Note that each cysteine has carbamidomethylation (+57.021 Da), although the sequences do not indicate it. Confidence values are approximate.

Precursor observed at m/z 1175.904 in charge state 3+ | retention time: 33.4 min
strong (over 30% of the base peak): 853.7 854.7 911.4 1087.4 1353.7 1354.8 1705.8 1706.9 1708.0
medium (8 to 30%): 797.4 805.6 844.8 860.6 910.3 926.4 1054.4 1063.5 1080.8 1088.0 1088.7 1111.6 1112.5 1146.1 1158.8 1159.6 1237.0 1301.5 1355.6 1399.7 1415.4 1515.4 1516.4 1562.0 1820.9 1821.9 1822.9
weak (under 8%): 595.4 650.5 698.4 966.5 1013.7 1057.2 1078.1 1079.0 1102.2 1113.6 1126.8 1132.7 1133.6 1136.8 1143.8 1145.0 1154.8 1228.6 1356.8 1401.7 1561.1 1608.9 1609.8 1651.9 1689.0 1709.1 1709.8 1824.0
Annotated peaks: {"y9": 1111.6, "y14": 1608.9, "y15 +P": 1705.8, "y15^2+": 853.7, "y16^2+ +L": 910.3, "y19^2+ +PE(+14.02)N": 1087.4, "y20^2+ +I": 1143.8, "y22^2+ +DA": 1237.0, "b6": 698.4, "b7 +V": 797.4, "b8 +E": 926.4, "b12": 1353.7, "b16": 1820.9, "b16^2+": 911.4, "b28^2+": 1561.1, "y19-H2O^2+": 1078.1, "y9 isotope": 1112.5, "b12 isotope": 1354.8, "y14 isotope": 1609.8, "y15 isotope": 1706.9}
Match: SHCIAEVEKDAIPE(+14.02)NLPPLTADFAEDKDVCK [40%]
Observed mass: 3524.690 Da

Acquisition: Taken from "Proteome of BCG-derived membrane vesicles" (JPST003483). Species of origin: Mycobacterium tuberculosis variant bovis BCG. Enzyme used for proteolysis: trypsin. MS used: LTQ Orbitrap Velos Pro. Fragment masses are of low resolution, good to about 0.5 m/z.